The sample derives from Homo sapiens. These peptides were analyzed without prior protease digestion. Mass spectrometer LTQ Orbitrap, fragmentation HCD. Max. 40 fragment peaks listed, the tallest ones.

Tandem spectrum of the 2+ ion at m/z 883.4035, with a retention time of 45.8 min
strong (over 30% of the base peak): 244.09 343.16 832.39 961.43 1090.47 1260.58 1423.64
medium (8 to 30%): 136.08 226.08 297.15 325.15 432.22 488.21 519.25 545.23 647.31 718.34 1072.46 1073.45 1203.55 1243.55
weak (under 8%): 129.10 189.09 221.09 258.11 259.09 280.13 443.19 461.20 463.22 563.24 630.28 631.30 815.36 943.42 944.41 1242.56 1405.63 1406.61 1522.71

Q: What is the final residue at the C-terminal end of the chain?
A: Residue: glutamate (E).

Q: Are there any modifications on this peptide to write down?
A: Negative.

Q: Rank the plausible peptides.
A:
- ENVYGLEENAQSRQE [0.99]

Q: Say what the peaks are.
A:
mz,ion
136.08,imm(Y)
221.09,int. YG
226.08,b2-H2O
244.09,b2
258.11,y2-H2O
259.09,y2-NH3
325.15,b3-H2O
343.16,b3
432.22,y3
463.22,int. YGLE
488.21,b4-H2O
519.25,y4
545.23,b5-H2O
563.24,b5
630.28,y5-NH3
647.31,y5
718.34,y6
815.36,y7-NH3
832.39,y7
943.42,y8-H2O
944.41,y8-NH3
961.43,y8
1072.46,y9-H2O
1073.45,y9-NH3
1090.47,y9
1203.55,y10
1242.56,y11-H2O
1243.55,y11-NH3
1260.58,y11
1405.63,y12-H2O
1406.61,y12-NH3
1423.64,y12
1522.71,y13

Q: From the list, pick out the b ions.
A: b2, b3 and b5.